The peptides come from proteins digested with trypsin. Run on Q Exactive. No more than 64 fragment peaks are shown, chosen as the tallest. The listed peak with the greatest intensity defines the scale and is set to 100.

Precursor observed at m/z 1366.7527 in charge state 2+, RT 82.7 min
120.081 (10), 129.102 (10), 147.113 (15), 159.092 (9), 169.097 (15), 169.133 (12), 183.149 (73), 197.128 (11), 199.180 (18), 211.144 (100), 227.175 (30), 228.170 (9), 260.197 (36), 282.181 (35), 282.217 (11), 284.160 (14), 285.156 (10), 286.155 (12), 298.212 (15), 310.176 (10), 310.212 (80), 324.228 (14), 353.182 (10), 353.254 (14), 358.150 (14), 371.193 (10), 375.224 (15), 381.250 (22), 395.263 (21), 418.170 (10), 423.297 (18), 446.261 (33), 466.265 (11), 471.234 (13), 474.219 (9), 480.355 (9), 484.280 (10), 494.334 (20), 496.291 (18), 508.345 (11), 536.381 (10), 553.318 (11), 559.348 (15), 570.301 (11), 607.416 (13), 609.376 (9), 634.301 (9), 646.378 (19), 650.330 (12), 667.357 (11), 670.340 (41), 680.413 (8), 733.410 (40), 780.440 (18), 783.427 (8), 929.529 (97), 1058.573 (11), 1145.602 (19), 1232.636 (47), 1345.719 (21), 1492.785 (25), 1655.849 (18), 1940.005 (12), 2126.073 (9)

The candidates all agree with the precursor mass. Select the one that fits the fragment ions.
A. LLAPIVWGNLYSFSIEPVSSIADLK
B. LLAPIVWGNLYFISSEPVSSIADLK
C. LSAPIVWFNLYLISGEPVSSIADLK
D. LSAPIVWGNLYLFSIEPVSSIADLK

LLAPIVWGNLYFISSEPVSSIADLK (B).

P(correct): 99%
Explained peaks:
* 120.081 = imm(F)
* 129.102 = y1-H2O
* 147.113 = y1
* 159.092 = imm(W)
* 169.097 = int(AP)
* 169.133 = int(PV-CO)
* 183.149 = int(PI-CO)
* 197.128 = int(PV)
* 199.180 = a2
* 211.144 = int(PI)
* 227.175 = b2
* 260.197 = y2
* 282.181 = int(LAP)
* 284.160 = int(PVS)
* 285.156 = int(GNL)
* 286.155 = int(VW)
* 298.212 = b3
* 310.212 = int(PIV)
* 358.150 = int(WGN)
* 371.193 = int(PVSS)
* 375.224 = y3
* 381.250 = int(APIV)
* 395.263 = b4
* 446.261 = y4
* 471.234 = int(WGNL)
* 480.355 = a5
* 484.280 = int(PVSSI)
* 496.291 = int(PIVW)
* 508.345 = b5
* 559.348 = y5
* 607.416 = b6
* 646.378 = y6
* 667.357 = int(PIVWGN)
* 733.410 = y7
* 929.529 = y9
* 1058.573 = y10
* 1145.602 = y11
* 1232.636 = y12
* 1345.719 = y13
* 1492.785 = y14
* 1655.849 = y15
* 1940.005 = y18
* 2126.073 = y19